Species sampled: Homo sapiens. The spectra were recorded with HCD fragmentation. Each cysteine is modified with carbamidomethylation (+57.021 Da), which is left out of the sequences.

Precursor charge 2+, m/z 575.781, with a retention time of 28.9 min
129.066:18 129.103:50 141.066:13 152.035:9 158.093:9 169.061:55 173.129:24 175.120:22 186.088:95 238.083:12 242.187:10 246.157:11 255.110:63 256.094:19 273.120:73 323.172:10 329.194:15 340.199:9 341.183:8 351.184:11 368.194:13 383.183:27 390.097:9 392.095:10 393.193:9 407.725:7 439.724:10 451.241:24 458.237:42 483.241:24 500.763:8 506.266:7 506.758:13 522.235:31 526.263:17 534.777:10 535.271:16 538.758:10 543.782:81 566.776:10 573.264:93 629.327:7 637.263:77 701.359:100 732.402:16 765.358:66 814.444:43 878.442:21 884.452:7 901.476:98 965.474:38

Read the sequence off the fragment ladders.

The neutral mass calculated from the precursor m/z 575.781 and charge 2+ is 1149.547 Da.

y series read C-terminus first; origin at water plus a proton (19.018):
y1 175.120: +156.102 = R
y2 246.157: +71.037 = A
y3 393.193: +147.036 = M(+15.99)
y4 522.235: +129.042 = E
y5 637.263: +115.028 = D
y6 765.358: +128.095 = K
y7 878.442: +113.084 = L/I
y8 965.474: +87.032 = S
Last y ion to MH+: 185.08 = possibly A + N, or G + Q (order not shown)

From the N-terminus, the b series, with one proton (1.007) as its origin:
b2 186.088: +185.081 = possibly A + N, or G + Q (order not shown)
b3 273.120: +87.032 = S
b ion 629.327: +356.207 = an unread stretch

So far the sequence reads <185.081>SLKDEM(+15.99)AR, with masses in place of the unread parts. I and L are not distinguished.

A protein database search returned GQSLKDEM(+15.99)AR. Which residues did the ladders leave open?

- GQ: calculated 185.080, observed 185.081
Its calculated mass is 1149.545 Da, and the precursor gives 1149.547.

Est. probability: 99%
Fragment assignments:
y1: 175.120
y2: 246.157
y3: 393.193
y4: 522.235
y5: 637.263
y6: 765.358
y6++: 383.183
y7: 878.442
y7++: 439.724
y8: 965.474
y8++: 483.241
b2: 186.088
b3: 273.120
b6: 629.327
y3-CH4SO: 329.194
y4-CH4SO: 458.237
y5-CH4SO: 573.264
y6-CH4SO: 701.359
y6-CH4SO++: 351.184
y7-CH4SO: 814.444
y7-CH4SO++: 407.725
y8-CH4SO: 901.476
y8-CH4SO++: 451.241
y9-NH3++: 538.758
b2-NH3: 169.061
b3-H2O: 255.110
b3-NH3: 256.094
b4-H2O: 368.194
a2: 158.093
prec-CH4SO++: 543.782
prec-H2O++: 566.776
internal LK: 242.187